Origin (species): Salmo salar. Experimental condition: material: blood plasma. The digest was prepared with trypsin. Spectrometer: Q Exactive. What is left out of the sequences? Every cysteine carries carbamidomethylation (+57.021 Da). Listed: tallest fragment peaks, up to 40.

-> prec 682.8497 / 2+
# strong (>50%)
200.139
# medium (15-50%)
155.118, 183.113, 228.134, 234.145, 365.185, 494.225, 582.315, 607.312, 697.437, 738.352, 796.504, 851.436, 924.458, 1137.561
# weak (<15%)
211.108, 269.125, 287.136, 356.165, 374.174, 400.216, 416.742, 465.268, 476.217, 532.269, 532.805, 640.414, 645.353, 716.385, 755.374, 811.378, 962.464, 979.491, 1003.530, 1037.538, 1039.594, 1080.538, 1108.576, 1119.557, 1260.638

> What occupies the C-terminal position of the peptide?
K (lysine).

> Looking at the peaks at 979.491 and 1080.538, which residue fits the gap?
Difference 101.047, in line with threonine (T) (residue mass 101.048).

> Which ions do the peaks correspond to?
y2 +SK 234.145
y3 +M 365.185
y4 +E 494.225
y5 +L 607.312
y6 +M 738.352
y7 +L 851.436
y8 +Q 979.491
y9 +T 1080.538
y10 +G 1137.561
b2 +NL 228.134
y4-H2O 476.217
y8-NH3 962.464
y10-H2O 1119.557
b2-NH3 211.108
a2 200.139
int GTQ-H2O 269.125
int GTQ 287.136
int MLE-H2O 356.165
int MLE 374.174
int LGTQ 400.216

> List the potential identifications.
1. NLGTQLMLEMSK, 0.99